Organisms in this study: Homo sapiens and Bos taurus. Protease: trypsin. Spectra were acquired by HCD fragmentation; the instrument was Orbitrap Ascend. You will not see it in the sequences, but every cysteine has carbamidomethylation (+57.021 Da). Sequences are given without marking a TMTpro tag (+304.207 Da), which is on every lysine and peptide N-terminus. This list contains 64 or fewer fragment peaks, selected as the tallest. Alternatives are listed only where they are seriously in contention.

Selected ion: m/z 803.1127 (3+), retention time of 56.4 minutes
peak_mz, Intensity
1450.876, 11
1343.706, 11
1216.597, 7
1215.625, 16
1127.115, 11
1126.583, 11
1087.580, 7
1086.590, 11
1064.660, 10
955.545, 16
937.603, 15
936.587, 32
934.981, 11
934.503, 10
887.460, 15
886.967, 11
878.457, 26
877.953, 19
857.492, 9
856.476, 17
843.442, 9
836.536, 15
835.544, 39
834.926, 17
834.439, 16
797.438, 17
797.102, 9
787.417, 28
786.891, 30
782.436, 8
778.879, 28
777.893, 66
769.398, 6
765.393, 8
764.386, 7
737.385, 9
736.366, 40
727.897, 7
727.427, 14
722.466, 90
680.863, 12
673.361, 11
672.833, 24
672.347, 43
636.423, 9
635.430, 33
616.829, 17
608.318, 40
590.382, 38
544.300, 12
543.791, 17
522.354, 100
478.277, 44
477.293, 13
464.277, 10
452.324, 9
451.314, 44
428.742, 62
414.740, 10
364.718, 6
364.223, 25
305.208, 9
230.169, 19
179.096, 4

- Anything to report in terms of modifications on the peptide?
  No, none.

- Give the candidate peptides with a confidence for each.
  TAIHEVMEQQTISIAK, almost certain, 99%

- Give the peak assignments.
  451.31: y1 | 522.35: y2 | 635.43: y3 | 722.47: y4 | 835.54: y5 | 936.59: y6 | 1064.66: y7 | 477.29: b2 | 590.38: b3 | 727.43: b4 | 364.22: b4^2 | 856.48: b5 | 428.74: b5^2 | 955.55: b6 | 478.28: b6^2 | 1086.59: b7 | 543.79: b7^2 | 1215.63: b8 | 608.32: b8^2 | 1343.71: b9 | 672.35: b9^2 | 736.37: b10^2 | 786.89: b11^2 | 843.44: b12^2 | 886.97: b13^2 | 777.89: b11-H2O^2 | 834.44: b12-H2O^2 | 834.93: b12-NH3^2 | 877.95: b13-H2O^2 | 878.46: b13-NH3^2 | 934.50: b14-H2O^2 | 934.98: b14-NH3^2 | 797.10: precursor-H2O^3 | 797.44: precursor-NH3^3